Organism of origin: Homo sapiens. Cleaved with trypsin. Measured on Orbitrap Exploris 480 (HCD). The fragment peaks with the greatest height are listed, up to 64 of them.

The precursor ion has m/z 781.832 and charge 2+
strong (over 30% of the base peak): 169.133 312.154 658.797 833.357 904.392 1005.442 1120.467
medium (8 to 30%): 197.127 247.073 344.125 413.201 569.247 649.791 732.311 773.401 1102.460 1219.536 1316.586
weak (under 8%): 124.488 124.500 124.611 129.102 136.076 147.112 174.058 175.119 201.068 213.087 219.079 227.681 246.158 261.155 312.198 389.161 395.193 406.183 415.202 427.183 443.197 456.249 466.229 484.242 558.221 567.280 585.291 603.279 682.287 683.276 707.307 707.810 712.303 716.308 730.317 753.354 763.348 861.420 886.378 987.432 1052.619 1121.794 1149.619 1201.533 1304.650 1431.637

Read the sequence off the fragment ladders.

Since the precursor at m/z 781.832 has charge 2+, its neutral mass is 1561.649 Da.

y series, reading in from the C-terminus, initial value water plus a proton (19.018):
y1 175.119: +156.101 = R
y2 246.158: +71.039 = A
y3 406.183: +160.025 = C(+57.02)
y4 569.247: +163.064 = Y
y5 732.311: +163.064 = Y
y6 833.357: +101.046 = T
y7 904.392: +71.035 = A
y8 1005.442: +101.050 = T
y9 1120.467: +115.025 = D
y10 1219.536: +99.069 = V
y11 1316.586: +97.050 = P
Intact peptide (MH+) less the final y ion: 246.07 = a gap that fits D + M (order open)

Reading the b ions from the N-terminus, with a proton (1.007) as the start:
b2 247.073: +246.066 = a gap that fits D + M (order open)
b3 344.125: +97.052 = P
b4 443.197: +99.072 = V
b5 558.221: +115.024 = D

So far the sequence reads {246.066}PVDTATYYC[Carbamidomethyl]AR, with masses in place of the unread parts.

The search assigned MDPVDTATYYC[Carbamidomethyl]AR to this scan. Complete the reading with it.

MD accounts for the 246.066 gap (calc. 246.067).
Whole peptide: calculated 1561.654 Da, measured 1561.649.

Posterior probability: 0.99
What each peak is: 136.076: imm(Y), 169.133: PV-CO internal, 175.119: y1, 197.127: PV internal, 213.087: DP internal, 219.079: a2, 246.158: y2, 247.073: b2, 312.154: DPV internal, 344.125: b3, 389.161: y3-NH3, 406.183: y3, 413.201: PVDT internal, 415.202: a4, 427.183: DPVD internal, 443.197: b4, 558.221: b5, 569.247: y4, 649.791: y11-H2O++, 658.797: y11++, 707.307: y12-H2O++, 707.810: y12-H2O++ M+1, 712.303: b7-H2O, 716.308: y12++, 732.311: y5, 833.357: y6, 886.378: y7-H2O, 904.392: y7, 987.432: y8-H2O, 1005.442: y8, 1102.460: y9-H2O, 1120.467: y9, 1201.533: y10-H2O, 1219.536: y10, 1316.586: y11